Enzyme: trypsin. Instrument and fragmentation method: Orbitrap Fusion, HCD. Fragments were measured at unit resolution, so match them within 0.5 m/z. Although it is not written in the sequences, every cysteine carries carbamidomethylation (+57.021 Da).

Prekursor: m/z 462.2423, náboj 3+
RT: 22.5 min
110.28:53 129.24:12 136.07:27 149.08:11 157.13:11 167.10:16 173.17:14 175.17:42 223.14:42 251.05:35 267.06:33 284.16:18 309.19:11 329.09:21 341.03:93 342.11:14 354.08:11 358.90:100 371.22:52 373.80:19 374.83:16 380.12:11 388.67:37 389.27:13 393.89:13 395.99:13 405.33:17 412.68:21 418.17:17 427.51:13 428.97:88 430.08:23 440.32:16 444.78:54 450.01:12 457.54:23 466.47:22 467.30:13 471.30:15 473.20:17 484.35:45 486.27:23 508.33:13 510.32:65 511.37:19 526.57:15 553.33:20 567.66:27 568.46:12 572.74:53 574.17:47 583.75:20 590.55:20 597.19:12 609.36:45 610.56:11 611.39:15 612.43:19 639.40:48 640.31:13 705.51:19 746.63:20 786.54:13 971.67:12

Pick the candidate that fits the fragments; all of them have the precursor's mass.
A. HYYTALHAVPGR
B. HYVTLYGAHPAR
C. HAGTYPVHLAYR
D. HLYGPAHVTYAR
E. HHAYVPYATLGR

Answer: D

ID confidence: 0.99
Marked peaks: [(136.07, "imm. Y"), (157.13, "y1-H2O"), (175.17, "y1"), (223.14, "a2"), (251.05, "b2"), (373.80, "y6++"), (388.67, "b7++"), (471.30, "b4"), (486.27, "y9++"), (510.32, "y4"), (511.37, "y4 isotope"), (609.36, "y5"), (610.56, "y5 isotope"), (639.40, "b6"), (640.31, "b6 isotope"), (971.67, "y9")]